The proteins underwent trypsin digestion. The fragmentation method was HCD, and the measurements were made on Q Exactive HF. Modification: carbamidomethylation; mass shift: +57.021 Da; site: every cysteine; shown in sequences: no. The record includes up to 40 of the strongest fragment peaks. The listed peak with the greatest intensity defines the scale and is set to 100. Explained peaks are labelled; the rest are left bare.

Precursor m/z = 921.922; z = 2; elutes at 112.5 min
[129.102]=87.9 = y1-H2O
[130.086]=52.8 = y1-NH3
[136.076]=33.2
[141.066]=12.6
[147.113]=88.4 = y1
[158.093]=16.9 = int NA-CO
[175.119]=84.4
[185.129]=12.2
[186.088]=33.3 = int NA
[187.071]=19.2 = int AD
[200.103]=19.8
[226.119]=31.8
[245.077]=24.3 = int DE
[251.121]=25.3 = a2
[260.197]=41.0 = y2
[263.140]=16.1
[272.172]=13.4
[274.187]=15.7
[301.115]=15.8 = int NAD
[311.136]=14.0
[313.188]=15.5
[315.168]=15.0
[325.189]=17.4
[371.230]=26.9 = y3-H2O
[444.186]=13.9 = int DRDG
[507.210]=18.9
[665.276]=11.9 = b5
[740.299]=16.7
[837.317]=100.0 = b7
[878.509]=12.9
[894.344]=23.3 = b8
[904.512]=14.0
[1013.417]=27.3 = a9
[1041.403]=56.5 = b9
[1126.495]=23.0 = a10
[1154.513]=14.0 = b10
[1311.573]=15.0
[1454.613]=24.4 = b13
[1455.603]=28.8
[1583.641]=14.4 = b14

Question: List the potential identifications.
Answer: MFDRDGN(deam)GFINADELK [98%]

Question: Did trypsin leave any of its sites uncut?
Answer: 1 found, after R4.

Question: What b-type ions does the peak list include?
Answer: b5, b7, b8, b9, b10, b13 and b14.